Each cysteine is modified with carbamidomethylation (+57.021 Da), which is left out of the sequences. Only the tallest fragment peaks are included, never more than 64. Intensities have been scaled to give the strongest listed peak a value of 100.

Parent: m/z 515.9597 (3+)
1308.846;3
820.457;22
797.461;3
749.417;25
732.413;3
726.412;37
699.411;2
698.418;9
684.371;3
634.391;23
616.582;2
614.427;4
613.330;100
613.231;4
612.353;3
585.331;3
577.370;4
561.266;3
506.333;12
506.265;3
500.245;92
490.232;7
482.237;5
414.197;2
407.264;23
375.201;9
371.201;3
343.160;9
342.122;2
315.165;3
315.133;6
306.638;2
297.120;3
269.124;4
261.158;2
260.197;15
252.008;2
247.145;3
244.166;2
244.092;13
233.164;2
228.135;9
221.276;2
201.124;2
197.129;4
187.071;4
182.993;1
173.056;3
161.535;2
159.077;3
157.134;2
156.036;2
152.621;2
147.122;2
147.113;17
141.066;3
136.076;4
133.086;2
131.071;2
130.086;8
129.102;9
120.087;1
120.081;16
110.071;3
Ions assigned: {"y1 +K": 147.113, "y2 +I": 260.197, "y3 +F": 407.264, "y4 +V": 506.333, "y5 +A": 577.370, "y6 +G": 634.391, "y7 +D": 749.417, "y8 +A": 820.457, "b4": 500.245, "b5 +I": 613.330, "b6 +L": 726.412, "y1-H2O": 129.102, "y1-NH3": 130.086, "b2-NH3": 269.124, "b4-H2O": 482.237, "a5": 585.331, "a6": 698.418, "internal AD-CO": 159.077, "internal DG": 173.056, "internal AD": 187.071, "internal GAV": 228.135, "internal FI-CO": 233.164, "internal ADG": 244.092, "internal VF": 247.145, "internal FI": 261.158, "internal DGAV": 343.160, "internal RVD": 371.201, "internal GAVF": 375.201, "imm(F)": 120.081}
Best match: ERVDILADGAVFIK
Est. probability: 99%
Mods: none | Molecular formula: C70H116N18O21 | Calculated mass: 1544.8562 Da | Bond coverage: 10 of 13 | Protein: ATP synthase epsilon chain (atpC, P56084) | Protein positions: 73-86 | Species: Helicobacter pylori

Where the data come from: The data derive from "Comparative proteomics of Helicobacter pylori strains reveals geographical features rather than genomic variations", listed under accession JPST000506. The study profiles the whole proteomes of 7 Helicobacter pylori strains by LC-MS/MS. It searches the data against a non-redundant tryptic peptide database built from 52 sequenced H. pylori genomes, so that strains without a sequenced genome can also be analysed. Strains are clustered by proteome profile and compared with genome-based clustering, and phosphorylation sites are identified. Sample details: organism: Helicobacter pylori. Enzyme used for proteolysis: trypsin.